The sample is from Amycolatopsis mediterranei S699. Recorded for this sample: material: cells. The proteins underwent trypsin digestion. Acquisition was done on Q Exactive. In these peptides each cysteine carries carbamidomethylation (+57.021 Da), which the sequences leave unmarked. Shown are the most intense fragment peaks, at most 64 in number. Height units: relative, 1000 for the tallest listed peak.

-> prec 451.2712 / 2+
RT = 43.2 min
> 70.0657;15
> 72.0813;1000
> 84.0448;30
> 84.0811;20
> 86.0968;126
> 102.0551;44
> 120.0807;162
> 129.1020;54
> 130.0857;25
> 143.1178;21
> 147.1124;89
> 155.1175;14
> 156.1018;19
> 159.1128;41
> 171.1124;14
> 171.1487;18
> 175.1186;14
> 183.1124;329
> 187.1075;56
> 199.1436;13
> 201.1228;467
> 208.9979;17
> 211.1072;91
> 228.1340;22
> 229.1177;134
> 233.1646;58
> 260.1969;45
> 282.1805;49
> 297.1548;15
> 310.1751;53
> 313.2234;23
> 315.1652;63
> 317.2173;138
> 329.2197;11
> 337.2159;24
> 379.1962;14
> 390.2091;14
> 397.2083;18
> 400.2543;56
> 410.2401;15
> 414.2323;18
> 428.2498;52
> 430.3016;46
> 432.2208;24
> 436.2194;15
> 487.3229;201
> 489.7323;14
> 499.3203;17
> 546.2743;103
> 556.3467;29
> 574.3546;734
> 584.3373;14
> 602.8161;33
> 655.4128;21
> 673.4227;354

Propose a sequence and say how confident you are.
1) EVVSGLGLK, near certain, 99%

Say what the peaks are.
72.0813 imm V | 84.0448 imm E-H2O | 84.0811 imm K-NH3 | 86.0968 imm L/I | 102.0551 a1 | 129.1020 y1-H2O | 130.0857 y1-NH3 | 143.1178 int(GL-CO) | 147.1124 y1 | 159.1128 int(VS-CO) | 171.1124 int(GL) | 171.1487 int(VV-CO) | 187.1075 int(VS) | 199.1436 int(VV) | 201.1228 a2 | 211.1072 b2-H2O | 228.1340 int(GLG) | 229.1177 b2 | 260.1969 y2 | 310.1751 b3-H2O | 315.1652 int(SGLG) | 317.2173 y3 | 337.2159 y7²⁺ | 397.2083 b4-H2O | 430.3016 y4 | 487.3229 y5 | 556.3467 y6-H2O | 574.3546 y6 | 655.4128 y7-H2O | 673.4227 y7

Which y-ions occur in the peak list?
y1, y2, y3, y4, y5, y6 and y7.

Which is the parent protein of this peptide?
Large ribosomal subunit protein bL12 (rplL, A0A9R0NR79), residues 80 to 88.

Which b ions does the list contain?
b2.